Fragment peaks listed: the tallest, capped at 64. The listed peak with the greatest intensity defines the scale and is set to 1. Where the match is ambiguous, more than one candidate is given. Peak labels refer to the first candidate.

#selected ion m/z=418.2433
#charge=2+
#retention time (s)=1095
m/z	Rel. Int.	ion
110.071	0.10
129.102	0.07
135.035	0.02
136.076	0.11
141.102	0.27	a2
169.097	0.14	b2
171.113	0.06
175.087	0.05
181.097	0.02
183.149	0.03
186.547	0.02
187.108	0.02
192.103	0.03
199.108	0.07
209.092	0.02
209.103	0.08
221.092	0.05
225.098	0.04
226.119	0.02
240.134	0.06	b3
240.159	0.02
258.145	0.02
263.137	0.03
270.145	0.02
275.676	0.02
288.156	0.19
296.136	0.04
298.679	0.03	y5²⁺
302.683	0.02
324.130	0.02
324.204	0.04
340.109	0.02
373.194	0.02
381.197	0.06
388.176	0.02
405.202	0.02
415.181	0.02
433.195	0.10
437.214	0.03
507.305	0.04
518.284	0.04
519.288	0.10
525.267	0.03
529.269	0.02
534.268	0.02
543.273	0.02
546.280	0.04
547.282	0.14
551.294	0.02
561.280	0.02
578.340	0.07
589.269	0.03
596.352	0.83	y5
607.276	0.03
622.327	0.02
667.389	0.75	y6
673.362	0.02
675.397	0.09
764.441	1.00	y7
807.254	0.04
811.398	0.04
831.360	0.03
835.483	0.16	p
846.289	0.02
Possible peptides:
1. APAQVRPP - toss-up, 50%
2. APAARVPGP - long shot, 10%
3. anything else - toss-up, 40%
More than one sequence is compatible with the scan.

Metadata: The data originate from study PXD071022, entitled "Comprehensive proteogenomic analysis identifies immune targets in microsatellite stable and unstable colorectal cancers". The specimen is from Homo sapiens. Experimental condition: material: primary tumor tissue (colon); clinical group: colorectal adenocarcinoma; extract: HLA class I peptides (W6/32 immunoprecipitation). Prep note: protease digestion skipped. Recorded on Orbitrap Ascend.